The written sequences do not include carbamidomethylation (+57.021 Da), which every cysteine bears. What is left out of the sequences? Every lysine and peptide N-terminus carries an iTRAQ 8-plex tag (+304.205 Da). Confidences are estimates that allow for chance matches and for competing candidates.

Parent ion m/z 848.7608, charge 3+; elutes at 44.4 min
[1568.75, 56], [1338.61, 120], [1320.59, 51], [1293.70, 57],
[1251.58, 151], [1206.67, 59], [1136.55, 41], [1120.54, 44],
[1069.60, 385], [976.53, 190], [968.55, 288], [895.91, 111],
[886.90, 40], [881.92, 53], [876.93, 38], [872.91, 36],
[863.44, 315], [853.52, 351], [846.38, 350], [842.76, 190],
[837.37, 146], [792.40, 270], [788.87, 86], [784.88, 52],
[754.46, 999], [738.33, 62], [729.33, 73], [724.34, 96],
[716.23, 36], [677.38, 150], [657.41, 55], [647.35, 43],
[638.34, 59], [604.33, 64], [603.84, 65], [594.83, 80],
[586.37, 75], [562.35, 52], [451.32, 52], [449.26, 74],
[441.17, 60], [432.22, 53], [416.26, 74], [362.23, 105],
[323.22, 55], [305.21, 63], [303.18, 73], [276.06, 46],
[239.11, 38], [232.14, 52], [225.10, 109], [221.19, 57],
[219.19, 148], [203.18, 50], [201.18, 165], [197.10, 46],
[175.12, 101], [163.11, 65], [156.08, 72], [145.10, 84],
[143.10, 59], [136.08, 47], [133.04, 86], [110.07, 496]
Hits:
1. GSIDDAICDSHTDVPAGLLAGR (near certain)
Mods: only the fixed ones; Calculated monoisotopic mass: 2543.2593 Da; Precursor error: +0.5 ppm; Matched intensity: 82%; Cleavages seen: 20 of 21; Organism: Penaeus vannamei; Observed mass: 2543.261 Da; Order not fixed by the main ion series: G17-L18
Marked peaks:
[1568.75, 56] "y15", [1338.61, 120] "b10", [1320.59, 51] "b10-H2O", [1293.70, 57] "y13",
[1251.58, 151] "b9", [1206.67, 59] "y12", [1136.55, 41] "b8", [1120.54, 44] "?",
[1069.60, 385] "y11", [976.53, 190] "b7", [968.55, 288] "y10", [895.91, 111] "b14(2+)",
[886.90, 40] "b14-H2O(2+)", [881.92, 53] "?", [876.93, 38] "y17(2+)", [872.91, 36] "?",
[863.44, 315] "b6", [853.52, 351] "y9", [846.38, 350] "b13(2+)", [842.76, 190] "prec-H2O(3+)",
[837.37, 146] "b13-H2O(2+)", [792.40, 270] "b5", [788.87, 86] "b12(2+)", [784.88, 52] "y15(2+)",
[754.46, 999] "y8", [738.33, 62] "?", [729.33, 73] "b11-H2O(2+)", [724.34, 96] "?",
[716.23, 36] "?", [677.38, 150] "b4", [657.41, 55] "y7", [647.35, 43] "y13(2+)",
[638.34, 59] "y13-H2O(2+)", [604.33, 64] "?", [603.84, 65] "y12(2+)", [594.83, 80] "y12-H2O(2+)",
[586.37, 75] "y6", [562.35, 52] "b3", [451.32, 52] "?", [449.26, 74] "b2",
[441.17, 60] "internal DSHT", [432.22, 53] "?", [416.26, 74] "y4", [362.23, 105] "b1",
[323.22, 55] "?", [305.21, 63] "?", [303.18, 73] "y3", [276.06, 46] "internal CD",
[239.11, 38] "internal HT", [232.14, 52] "y2", [225.10, 109] "internal SH", [221.19, 57] "?",
[219.19, 148] "?", [203.18, 50] "?", [201.18, 165] "?", [197.10, 46] "internal SH-CO",
[175.12, 101] "y1", [163.11, 65] "?", [156.08, 72] "?", [145.10, 84] "?",
[143.10, 59] "?", [136.08, 47] "?", [133.04, 86] "C(cam) immonium", [110.07, 496] "H immonium"

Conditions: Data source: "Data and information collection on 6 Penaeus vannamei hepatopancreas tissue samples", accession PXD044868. Material from Penaeus vannamei was analysed. enzyme=trypsin. Spectrometer: Q Exactive HF.